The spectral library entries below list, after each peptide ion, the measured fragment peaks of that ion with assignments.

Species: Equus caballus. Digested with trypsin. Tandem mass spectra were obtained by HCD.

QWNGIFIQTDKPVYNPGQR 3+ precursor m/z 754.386
[
147.113 [5.1]
157.097 [5.1]
159.092 [20.0] <imm W>
169.098 [4.4]
169.133 [16.0] <PV-CO internal>
171.113 [5.1] <GI internal>
173.128 [5.3]
175.119 [23.3] <y1+>
187.143 [4.6]
197.128 [9.1] <PV internal>
225.101 [5.7]
226.119 [18.2]
230.113 [5.2] <QT internal>
233.165 [15.2]
244.127 [4.5]
244.166 [4.6]
257.160 [4.6]
269.139 [15.5]
270.124 [22.8]
285.155 [7.6] <NGI internal>
287.150 [24.7] <a2+>
297.135 [5.5] <b2-H2O+>
298.118 [8.6] <b2-NH3+>
318.180 [5.0] <GIF internal>
325.188 [5.5]
412.161 [9.1] <b3-NH3+>
440.225 [6.1] <y4-NH3+>
457.253 [32.3] <y4+>
469.184 [29.9] <b4-NH3+>
537.247 [5.9]
554.275 [6.5] <y5-NH3+>
571.292 [14.8] <y5+>
581.286 [5.5] <b5-H2O+>
612.028 [4.9]
693.348 [6.4] <y12-NH3++>
700.361 [5.0]
728.354 [6.8] <b6-H2O+>
734.360 [22.5] <y6+>
748.391 [7.0] <precursor-H2O+++>
805.470 [17.7]
831.932 [7.6] <y14++>
833.425 [15.8] <y7+>
930.481 [100.0] <y8+>
932.475 [5.7]
955.486 [5.5]
969.496 [5.8] <b8-H2O+>
1058.579 [15.2] <y9+>
1274.629 [15.7]
1275.651 [9.2]
1402.712 [7.1] <y12+>
1497.147 [5.7]
]
Reliability: 99%

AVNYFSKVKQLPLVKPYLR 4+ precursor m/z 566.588
[
143.118 [100.0] <a2+>
157.097 [6.2]
159.092 [15.5]
171.113 [29.2] <b2+>
175.119 [25.3] <y1+>
183.076 [16.9]
183.149 [15.7] <LP-CO internal>
185.165 [11.7]
187.144 [13.9]
199.181 [7.3]
201.086 [5.7]
201.123 [5.8]
211.144 [15.9] <LP internal>
212.102 [5.9]
215.139 [6.2]
216.134 [12.6] <SK internal>
226.118 [5.7]
228.134 [5.8]
228.170 [8.5] <KV internal>
233.092 [6.2]
240.097 [41.3]
242.186 [8.7]
244.129 [7.2]
244.165 [8.3]
250.118 [37.7] <NY-CO internal>
258.108 [19.5]
260.086 [6.8]
274.186 [6.6]
278.113 [12.5] <NY internal>
283.144 [7.7]
285.157 [7.9] <b3+>
311.171 [5.9]
331.161 [7.9]
331.211 [9.1]
357.176 [8.2]
359.155 [12.0]
402.281 [6.4]
425.177 [7.1]
462.272 [6.2] <FSKV internal>
472.240 [6.1]
493.313 [12.5] <y8++>
531.291 [5.5] <y4-NH3+>
544.321 [8.0]
548.319 [60.2] <y4+>
661.419 [10.3]
676.415 [24.0] <y5+>
689.895 [7.2]
699.409 [7.0]
736.401 [10.9]
740.389 [5.8]
767.940 [7.2]
775.484 [22.0] <y6+>
776.457 [19.3]
797.746 [5.7]
815.475 [8.9]
825.456 [6.8]
868.972 [21.5]
888.572 [10.0] <y7+>
891.470 [15.7] <b8-H2O+>
985.619 [53.3] <y8+>
1038.540 [18.9]
1098.708 [9.6] <y9+>
1137.609 [15.0]
1265.708 [8.5]
]
Reliability: 99%

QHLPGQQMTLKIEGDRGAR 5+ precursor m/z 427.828
[
141.102 [7.3]
147.113 [15.6]
155.082 [10.7] <PG internal>
157.134 [8.1]
159.092 [11.8]
160.079 [7.8]
167.081 [17.9]
169.097 [7.3]
173.128 [16.5]
175.119 [42.7] <y1+>
184.108 [7.9]
186.088 [7.2] <GQ internal>
187.144 [31.7] <TL-CO internal>
187.629 [8.2]
197.129 [13.2] <TL-H2O internal>
199.181 [13.6]
201.124 [7.0]
208.953 [46.2]
215.140 [9.7] <TL internal>
216.124 [7.2]
220.120 [14.0]
221.104 [26.2]
230.142 [24.6] <y4++>
240.098 [11.9]
242.186 [8.0] <LK internal>
248.114 [25.3] <b2-H2O+>
249.098 [100.0] <b2-NH3+>
266.125 [36.8] <b2+>
283.140 [9.8] <PGQ internal>
303.177 [13.2] <y3+>
316.168 [34.1] <y6++>
318.921 [11.2]
359.028 [45.6]
361.198 [22.6] <b3-H2O+>
362.177 [26.4]
371.211 [11.4]
379.209 [68.1] <b3+>
380.689 [21.1] <y7++>
405.898 [9.5] <y11+++>
413.756 [79.0]
437.231 [67.3] <y8++>
449.577 [7.0] <y12+++>
449.915 [8.1] <y12+++ 13C>
459.285 [12.1]
480.918 [8.7]
486.261 [16.0]
486.591 [24.8]
492.766 [11.2] <y9-NH3++>
501.279 [71.3] <y9++>
515.275 [7.7] <b5-H2O+>
516.258 [13.5] <b5-NH3+>
523.603 [10.0]
529.278 [12.6]
533.285 [12.6] <b5+>
557.821 [38.0] <y10++>
608.345 [45.6] <y11++>
614.307 [10.7] <y6-NH3+>
670.373 [8.3]
672.402 [10.4]
673.865 [18.3] <y12++>
709.439 [16.8]
743.342 [7.9] <y7-NH3+>
743.454 [22.5]
856.432 [10.2] <y8-NH3+>
]
Reliability: 99%